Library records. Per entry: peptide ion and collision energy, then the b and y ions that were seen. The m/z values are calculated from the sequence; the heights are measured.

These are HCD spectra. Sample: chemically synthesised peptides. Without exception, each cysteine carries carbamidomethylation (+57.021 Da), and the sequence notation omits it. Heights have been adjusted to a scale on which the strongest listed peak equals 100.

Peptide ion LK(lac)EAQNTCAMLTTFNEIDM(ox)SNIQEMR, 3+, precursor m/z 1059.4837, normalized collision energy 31
443.250 100 = b_3
642.346 98 = b_5
563.261 65 = y_4
691.308 57 = y_11++
175.119 51 = y_1
429.222 51 = b_7++
1139.482 50 = y_9
306.159 45 = y_2
222.129 43 = b_3++

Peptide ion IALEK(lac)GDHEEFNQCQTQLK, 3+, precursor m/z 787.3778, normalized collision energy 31
185.128 100 = b_2
260.197 30 = y_2
147.113 21 = y_1
489.303 20 = y_4
388.255 16 = y_3
298.213 13 = b_3
617.362 11 = y_5
1031.960 10 = y_16++
1194.564 7 = b_10
684.393 5 = b_6
510.251 4 = y_8++
533.264 3 = b_9++
400.213 3 = b_7++
1065.521 3 = b_9
627.371 2 = b_5
468.743 2 = b_8++
597.786 2 = b_10++
867.381 2 = y_14++
728.341 1 = b_12++
1733.755 1 = y_14
799.420 1 = b_7

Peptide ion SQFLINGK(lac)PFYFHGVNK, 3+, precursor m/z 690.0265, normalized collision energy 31
216.098 100 = b_2
1108.557 80 = y_9
363.166 47 = b_3
261.156 47 = y_2
147.113 19 = y_1
554.782 18 = y_9++
554.305 14 = y_5
417.246 14 = y_4
701.373 14 = y_6
864.436 13 = y_7
476.250 10 = b_4
1365.695 8 = y_11
740.373 8 = y_12++
529.287 7 = b_9++
589.334 7 = b_5
796.915 6 = y_13++
654.840 5 = y_10++
683.351 4 = y_11++
1479.738 3 = y_12
602.822 3 = b_10++
360.224 3 = y_3
131.081 3 = y_2++
926.991 3 = y_15++
853.457 3 = y_14++
684.353 2 = b_11++
960.515 2 = b_8
1011.505 2 = y_8
1367.699 1 = b_11
277.656 1 = y_5++
432.722 1 = y_7++
703.377 1 = b_6
1592.822 1 = y_13
1057.568 1 = b_9

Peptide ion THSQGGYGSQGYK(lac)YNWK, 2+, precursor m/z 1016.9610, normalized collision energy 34
239.114 100 = b_2
333.192 29 = y_2
326.146 28 = b_3
610.298 26 = y_4
447.235 21 = y_3
1030.499 17 = y_7
810.414 16 = y_5
1302.611 16 = y_10
1579.718 15 = y_13
1223.508 14 = b_12
147.113 14 = y_1
1794.808 12 = y_15
943.908 11 = b_16++
731.311 11 = b_7
454.204 8 = b_4
568.247 8 = b_6
1423.624 7 = b_13
1522.696 6 = y_12
1003.423 5 = b_10
1158.558 5 = y_8
1586.687 4 = b_14
1700.730 4 = b_15
1245.590 4 = y_9
788.332 4 = b_8
511.226 3 = b_5

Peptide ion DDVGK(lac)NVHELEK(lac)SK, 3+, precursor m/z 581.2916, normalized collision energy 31
706.873 100 = y_11++
231.061 33 = b_2
942.489 27 = y_7
147.113 26 = y_1
678.362 21 = y_10++
756.407 15 = y_12++
434.261 15 = y_3
234.145 13 = y_2
805.430 10 = y_6
1155.600 8 = y_9
578.304 8 = y_9++
471.748 6 = y_7++
676.388 6 = y_5
521.282 6 = y_8++
330.130 5 = b_3
387.151 4 = b_4
1041.557 3 = y_8
798.381 2 = b_13++
587.267 1 = b_5
533.744 1 = b_9++
754.865 1 = b_12++

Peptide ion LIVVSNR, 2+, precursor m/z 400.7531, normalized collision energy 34
574.331 100 = y_5
175.119 44 = y_1
475.262 35 = y_4
376.194 20 = y_3
227.175 19 = b_2
687.415 10 = y_6
289.162 3 = y_2
326.244 1 = b_3

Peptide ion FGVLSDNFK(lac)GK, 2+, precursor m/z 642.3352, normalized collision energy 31
867.421 100 = y_7
205.097 80 = b_2
980.505 69 = y_8
304.166 67 = b_3
404.250 30 = y_3
204.134 29 = y_2
780.389 25 = y_6
147.113 24 = y_1
665.362 22 = y_5
1136.595 15 = y_10
490.756 10 = y_8++
733.352 7 = b_7
551.319 7 = y_4
417.250 4 = b_4
1079.573 3 = y_9
434.214 3 = y_7++
504.282 2 = b_5
390.698 1 = y_6++
540.290 1 = y_9++

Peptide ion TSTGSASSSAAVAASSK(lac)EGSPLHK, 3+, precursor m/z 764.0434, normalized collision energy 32
147.113 100 = y_1
806.420 52 = y_16++
1149.538 45 = b_14
284.172 40 = y_2
908.396 32 = b_11
484.264 29 = y_8++
189.087 28 = b_2
1141.585 26 = y_10
1000.998 26 = y_21++
972.487 24 = y_20++
1283.659 22 = y_12
893.453 20 = y_18++
638.362 18 = y_6
1212.622 17 = y_11
434.188 9 = b_5
1453.765 8 = y_14
967.521 6 = y_8
1072.509 6 = b_23++
837.358 6 = b_10
679.289 5 = b_8
767.405 4 = y_7
849.936 4 = y_17++

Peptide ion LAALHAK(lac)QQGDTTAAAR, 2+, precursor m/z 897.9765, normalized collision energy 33
1289.644 100 = y_12
1218.607 75 = y_11
713.855 74 = y_13++
256.166 52 = b_3
805.916 40 = y_15++
506.309 37 = b_5
1426.703 37 = y_13
175.119 33 = y_1
577.346 29 = b_6
1018.491 29 = y_10
770.397 25 = y_14++
890.433 23 = y_9
762.374 23 = y_8
590.326 22 = y_6
841.434 19 = y_16++

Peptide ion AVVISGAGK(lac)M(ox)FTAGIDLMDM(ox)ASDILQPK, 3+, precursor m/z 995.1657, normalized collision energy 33
244.166 100 = y_2
270.181 40 = b_3
171.113 39 = b_2
147.113 27 = y_1
428.250 13 = b_9++
357.213 12 = y_6++
527.319 10 = b_6
485.308 10 = y_4
1133.551 10 = y_10
372.224 8 = y_3
871.488 7 = y_8
713.419 7 = y_6
383.265 7 = b_4
470.297 5 = b_5
598.392 5 = y_5
800.451 5 = y_7
855.493 5 = b_9
1002.529 5 = b_10
598.356 4 = b_7
1264.591 4 = y_11
1149.597 4 = b_11
1377.675 3 = y_12
803.397 3 = y_14++